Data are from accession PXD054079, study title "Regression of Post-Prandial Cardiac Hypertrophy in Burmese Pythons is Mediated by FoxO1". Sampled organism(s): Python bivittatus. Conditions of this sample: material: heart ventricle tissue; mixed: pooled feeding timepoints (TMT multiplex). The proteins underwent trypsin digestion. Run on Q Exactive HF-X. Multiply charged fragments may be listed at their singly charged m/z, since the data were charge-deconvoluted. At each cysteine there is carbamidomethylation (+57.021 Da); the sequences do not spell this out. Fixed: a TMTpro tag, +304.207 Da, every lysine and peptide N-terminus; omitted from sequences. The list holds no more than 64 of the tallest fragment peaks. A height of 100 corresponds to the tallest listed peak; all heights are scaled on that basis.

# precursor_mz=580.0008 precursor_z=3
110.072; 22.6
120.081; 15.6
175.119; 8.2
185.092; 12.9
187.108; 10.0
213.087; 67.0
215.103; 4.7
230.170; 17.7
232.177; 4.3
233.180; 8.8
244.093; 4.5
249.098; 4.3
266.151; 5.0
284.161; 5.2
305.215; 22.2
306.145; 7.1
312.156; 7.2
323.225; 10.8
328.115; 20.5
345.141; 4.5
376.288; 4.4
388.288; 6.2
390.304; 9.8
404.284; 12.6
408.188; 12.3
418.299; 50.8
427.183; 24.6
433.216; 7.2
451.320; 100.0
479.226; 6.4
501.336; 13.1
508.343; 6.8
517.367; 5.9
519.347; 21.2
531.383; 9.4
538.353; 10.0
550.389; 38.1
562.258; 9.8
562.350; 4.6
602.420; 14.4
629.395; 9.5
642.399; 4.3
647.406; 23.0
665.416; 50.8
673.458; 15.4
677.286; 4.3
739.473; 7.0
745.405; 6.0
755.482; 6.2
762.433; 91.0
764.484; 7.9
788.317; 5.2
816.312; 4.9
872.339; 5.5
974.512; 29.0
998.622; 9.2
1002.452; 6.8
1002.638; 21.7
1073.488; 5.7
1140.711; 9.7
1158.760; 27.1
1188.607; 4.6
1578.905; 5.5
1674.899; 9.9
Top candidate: LTQDPDVDVK
Match confidence: near certain, 99%
Other possibilities: none in contention
Modified residues: only the fixed ones | Elemental formula: C64[13C]14H130N14[15N]4O25 | Calculated monoisotopic mass: 1736.9806 Da | Mass error: +0.0 ppm | Bond coverage: 8 of 9 | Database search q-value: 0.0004 | Precursor neutral mass: 1736.981 Da
Ion assignments:
185.09  DP-CO internal
187.11  DV-CO internal
213.09  DP internal
215.10  DV internal
244.09  QD internal
305.22  whole tag
312.16  PDV internal
328.12  DPD internal
345.14  TQD internal
390.30  a1
418.30  b1
427.18  DPDV internal
451.32  y1
501.34  b2-H2O
519.35  b2
550.39  y2
629.40  b3-H2O
647.41  b3
665.42  y3
745.41  b4-NH3
762.43  b4
764.48  y4
974.51  b6
1188.61  b8